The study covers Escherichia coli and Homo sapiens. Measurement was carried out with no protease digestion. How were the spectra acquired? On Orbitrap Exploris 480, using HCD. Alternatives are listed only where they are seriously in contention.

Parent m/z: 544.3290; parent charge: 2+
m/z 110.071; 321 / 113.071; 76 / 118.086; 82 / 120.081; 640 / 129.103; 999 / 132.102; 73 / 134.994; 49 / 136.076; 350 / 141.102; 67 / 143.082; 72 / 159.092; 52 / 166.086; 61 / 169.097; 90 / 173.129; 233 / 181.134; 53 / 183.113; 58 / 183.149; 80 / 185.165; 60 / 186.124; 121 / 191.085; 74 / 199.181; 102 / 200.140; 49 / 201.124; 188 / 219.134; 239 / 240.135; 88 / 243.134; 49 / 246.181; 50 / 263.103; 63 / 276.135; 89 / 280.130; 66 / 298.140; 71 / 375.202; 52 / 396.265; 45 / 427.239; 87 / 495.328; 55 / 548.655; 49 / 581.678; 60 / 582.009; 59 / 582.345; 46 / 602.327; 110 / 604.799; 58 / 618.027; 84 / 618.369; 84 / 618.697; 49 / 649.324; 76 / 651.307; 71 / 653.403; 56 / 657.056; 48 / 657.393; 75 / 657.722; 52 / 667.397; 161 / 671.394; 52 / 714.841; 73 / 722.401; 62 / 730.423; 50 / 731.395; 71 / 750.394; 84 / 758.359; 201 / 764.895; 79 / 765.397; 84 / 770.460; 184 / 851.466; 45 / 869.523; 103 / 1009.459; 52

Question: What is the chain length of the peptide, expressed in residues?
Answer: 11 residues long.

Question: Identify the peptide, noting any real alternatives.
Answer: GAFVKPAVVTV, 99%

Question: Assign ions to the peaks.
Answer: 118.086 = y1, 120.081 = imm F, 201.124 = y2-H2O, 219.134 = y2, 276.135 = b3, 375.202 = b4, 582.345 = b6-H2O, 671.394 = b7, 770.460 = b8, 869.523 = b9

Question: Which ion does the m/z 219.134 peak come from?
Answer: For m/z 219.134, the assignment is y2: the last 2 residues (TV), charge 1+.

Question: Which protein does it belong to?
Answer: Tubulin-folding cofactor B (TBCB, Q99426, Homo sapiens), residues 221 to 231.

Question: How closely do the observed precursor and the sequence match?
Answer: Referenced to the computed m/z of 544.3291, the error is -0.3 ppm.